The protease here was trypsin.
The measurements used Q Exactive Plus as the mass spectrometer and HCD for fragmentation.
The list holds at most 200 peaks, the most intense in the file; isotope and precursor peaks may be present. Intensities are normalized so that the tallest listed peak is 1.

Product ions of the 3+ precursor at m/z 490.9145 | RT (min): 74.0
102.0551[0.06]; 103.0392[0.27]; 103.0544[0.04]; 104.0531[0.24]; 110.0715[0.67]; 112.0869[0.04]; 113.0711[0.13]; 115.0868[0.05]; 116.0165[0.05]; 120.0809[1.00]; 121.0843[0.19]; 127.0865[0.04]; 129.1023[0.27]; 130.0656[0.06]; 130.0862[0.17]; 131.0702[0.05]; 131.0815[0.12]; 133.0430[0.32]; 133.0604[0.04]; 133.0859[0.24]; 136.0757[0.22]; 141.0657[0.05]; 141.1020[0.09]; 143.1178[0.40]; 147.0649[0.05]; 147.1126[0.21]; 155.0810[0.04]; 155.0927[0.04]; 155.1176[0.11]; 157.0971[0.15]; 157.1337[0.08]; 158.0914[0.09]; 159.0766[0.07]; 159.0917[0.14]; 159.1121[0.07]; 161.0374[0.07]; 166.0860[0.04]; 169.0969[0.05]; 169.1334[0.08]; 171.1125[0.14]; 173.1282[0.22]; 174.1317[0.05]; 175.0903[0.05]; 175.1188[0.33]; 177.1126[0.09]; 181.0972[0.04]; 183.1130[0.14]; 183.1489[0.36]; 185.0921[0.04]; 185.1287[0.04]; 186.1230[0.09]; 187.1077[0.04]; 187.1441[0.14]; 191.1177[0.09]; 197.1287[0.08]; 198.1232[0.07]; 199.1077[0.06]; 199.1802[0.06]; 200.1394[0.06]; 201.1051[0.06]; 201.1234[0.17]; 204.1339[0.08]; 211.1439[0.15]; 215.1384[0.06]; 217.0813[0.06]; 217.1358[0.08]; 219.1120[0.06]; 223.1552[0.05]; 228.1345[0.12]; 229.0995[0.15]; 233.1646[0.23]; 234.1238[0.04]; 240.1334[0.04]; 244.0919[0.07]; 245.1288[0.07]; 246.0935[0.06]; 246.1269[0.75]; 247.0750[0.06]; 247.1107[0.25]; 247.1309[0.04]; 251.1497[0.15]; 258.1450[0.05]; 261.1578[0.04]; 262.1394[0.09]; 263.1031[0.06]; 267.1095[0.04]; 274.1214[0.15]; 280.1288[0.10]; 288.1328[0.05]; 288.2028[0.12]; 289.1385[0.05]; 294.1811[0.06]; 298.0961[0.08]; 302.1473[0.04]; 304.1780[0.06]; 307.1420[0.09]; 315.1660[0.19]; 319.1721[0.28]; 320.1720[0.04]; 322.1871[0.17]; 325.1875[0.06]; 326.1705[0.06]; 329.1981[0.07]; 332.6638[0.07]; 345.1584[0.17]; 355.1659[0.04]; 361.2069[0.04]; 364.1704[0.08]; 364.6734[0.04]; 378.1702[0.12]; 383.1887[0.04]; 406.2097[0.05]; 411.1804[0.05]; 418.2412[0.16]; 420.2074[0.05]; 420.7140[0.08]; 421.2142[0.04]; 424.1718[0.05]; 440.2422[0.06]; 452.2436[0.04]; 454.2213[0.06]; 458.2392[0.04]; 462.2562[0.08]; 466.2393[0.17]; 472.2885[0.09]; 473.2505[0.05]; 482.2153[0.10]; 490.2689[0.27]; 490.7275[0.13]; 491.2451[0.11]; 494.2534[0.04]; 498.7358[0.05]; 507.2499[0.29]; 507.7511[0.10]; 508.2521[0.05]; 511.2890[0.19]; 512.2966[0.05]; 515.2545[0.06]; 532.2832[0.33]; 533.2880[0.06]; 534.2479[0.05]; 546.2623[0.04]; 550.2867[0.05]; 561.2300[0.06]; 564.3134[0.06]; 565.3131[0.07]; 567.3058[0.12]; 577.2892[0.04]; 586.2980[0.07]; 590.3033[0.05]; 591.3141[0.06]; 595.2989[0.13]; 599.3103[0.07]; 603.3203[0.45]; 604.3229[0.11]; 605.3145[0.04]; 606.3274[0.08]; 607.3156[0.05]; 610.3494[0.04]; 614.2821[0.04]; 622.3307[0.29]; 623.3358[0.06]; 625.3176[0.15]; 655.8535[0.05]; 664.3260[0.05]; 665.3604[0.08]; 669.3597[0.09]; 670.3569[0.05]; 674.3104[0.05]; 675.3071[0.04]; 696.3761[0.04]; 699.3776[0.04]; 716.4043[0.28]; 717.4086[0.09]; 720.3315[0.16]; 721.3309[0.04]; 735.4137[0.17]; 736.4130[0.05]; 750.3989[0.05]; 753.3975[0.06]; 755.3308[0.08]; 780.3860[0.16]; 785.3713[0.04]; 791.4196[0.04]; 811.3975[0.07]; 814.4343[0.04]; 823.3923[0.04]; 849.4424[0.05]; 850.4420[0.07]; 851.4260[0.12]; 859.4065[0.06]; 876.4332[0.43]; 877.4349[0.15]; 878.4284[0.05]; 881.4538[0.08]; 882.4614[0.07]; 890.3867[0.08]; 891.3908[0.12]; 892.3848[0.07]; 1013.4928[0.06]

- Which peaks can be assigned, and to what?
  m/z 175.1188: y1
m/z 319.1721: y3
m/z 418.2412: y4
m/z 532.2832: y5
m/z 603.3203: y6
m/z 716.4043: y7
m/z 876.4332: y8
m/z 1013.4928: y9
m/z 507.2499: y9(2+)
m/z 599.3103: y11(2+)
m/z 655.8535: y12(2+)
m/z 274.1214: b2
m/z 345.1584: b3
m/z 458.2392: b4
m/z 595.2989: b5
m/z 755.3308: b6
m/z 378.1702: b6(2+)
m/z 158.0914: y1-NH3
m/z 302.1473: y3-NH3
m/z 515.2545: y5-NH3
m/z 586.2980: y6-NH3
m/z 699.3776: y7-NH3
m/z 859.4065: y8-NH3
m/z 498.7358: y9-NH3(2+)
m/z 590.3033: y11-H2O(2+)
m/z 577.2892: b5-H2O
m/z 133.0430: a1
m/z 246.1269: a2
m/z 567.3058: a5
m/z 322.1871: internal ALH
m/z 411.1804: internal LHC(+57.02)
m/z 482.2153: internal ALHC(+57.02)
m/z 110.0715: Imm-H
m/z 112.0869: Imm-R-NH3
m/z 247.1309: a2 13C
m/z 320.1720: y3 13C
m/z 507.7511: y9(2+) 13C
m/z 508.2521: y9(2+) 13C2
m/z 533.2880: y5 13C
m/z 604.3229: y6 13C
m/z 717.4086: y7 13C
m/z 877.4349: y8 13C

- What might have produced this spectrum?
  C(+57.02)LALHC(+57.02)IANVGSR
Confidence: near certain, 99%

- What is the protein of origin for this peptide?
  AP-2 complex subunit alpha-1 (Ap2a1, P17426), residues 129 to 141.